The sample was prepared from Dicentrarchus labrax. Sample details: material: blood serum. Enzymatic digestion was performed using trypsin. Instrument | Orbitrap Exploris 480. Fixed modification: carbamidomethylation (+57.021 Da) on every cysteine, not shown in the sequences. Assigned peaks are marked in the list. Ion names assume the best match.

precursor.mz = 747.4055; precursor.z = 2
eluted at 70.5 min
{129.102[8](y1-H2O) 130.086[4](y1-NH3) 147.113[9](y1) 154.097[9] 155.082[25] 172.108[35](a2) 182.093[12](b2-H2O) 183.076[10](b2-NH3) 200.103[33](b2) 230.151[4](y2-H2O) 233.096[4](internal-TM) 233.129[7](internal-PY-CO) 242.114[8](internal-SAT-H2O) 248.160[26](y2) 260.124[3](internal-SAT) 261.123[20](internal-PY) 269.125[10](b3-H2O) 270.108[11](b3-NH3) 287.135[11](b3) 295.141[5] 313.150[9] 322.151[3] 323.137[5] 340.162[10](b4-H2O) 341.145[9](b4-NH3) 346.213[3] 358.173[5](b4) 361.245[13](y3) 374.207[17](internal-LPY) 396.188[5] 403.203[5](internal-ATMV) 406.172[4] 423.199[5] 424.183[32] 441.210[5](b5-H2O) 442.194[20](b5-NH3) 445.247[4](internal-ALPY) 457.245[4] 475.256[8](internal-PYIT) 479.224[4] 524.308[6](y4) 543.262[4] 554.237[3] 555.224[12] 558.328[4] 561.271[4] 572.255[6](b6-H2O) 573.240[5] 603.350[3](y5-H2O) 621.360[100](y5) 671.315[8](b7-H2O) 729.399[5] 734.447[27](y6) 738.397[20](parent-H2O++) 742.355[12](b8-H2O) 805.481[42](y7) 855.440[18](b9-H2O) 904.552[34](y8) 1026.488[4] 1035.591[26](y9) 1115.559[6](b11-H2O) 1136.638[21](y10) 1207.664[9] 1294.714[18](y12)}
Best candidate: QASATMVALPYITK
Posterior probability: 99%
Lower-ranked matches: none in contention
Calculated monoisotopic mass: 1492.7960 Da
Backbone bonds with an ion: 12 of 13
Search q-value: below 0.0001
Protein's organism: Dicentrarchus labrax